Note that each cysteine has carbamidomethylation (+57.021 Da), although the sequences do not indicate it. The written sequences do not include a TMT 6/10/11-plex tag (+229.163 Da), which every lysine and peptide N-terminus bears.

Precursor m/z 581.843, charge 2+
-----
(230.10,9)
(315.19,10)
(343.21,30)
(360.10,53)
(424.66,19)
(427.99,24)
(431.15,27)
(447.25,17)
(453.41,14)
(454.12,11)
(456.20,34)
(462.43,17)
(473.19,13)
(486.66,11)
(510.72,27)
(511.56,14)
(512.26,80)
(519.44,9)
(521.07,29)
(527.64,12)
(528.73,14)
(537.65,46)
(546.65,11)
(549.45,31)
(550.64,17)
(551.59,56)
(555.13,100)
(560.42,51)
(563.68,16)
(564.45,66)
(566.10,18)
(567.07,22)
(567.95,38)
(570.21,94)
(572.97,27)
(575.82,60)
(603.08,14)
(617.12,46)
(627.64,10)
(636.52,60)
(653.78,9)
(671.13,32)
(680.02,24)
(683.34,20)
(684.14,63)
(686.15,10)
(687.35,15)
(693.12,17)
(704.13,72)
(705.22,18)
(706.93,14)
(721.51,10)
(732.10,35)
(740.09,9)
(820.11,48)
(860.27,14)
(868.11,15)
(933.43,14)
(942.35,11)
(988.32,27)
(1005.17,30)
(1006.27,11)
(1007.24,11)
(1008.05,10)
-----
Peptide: LIFEQQR [near certain]
Modifications: only the fixed ones | Molecular formula: C50[13C]4H88N13[15N]O14 | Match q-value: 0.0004 | From protein: Cell cycle progression protein 1 (Ccpg1, Q640L3) | Residues: 437-443 | Neutral mass: 1161.671 Da | Order not fixed by the main ion series: none
Labelled peaks: y3 at 431.15 | y6 at 820.11 | b1 at 343.21 | b2 at 456.20 | b3 at 603.08 | b4 at 732.10 | b5 at 860.27 | b6 at 988.32 | a1 at 315.19 | prec-H2O(2+) at 572.97

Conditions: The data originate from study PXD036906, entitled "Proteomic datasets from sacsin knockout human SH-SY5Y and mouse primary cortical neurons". The sample was obtained from Mus musculus. Enzymatic digestion was performed using trypsin. MS2 fragmentation method: CID. Fragment m/z values are accurate only to about 0.5.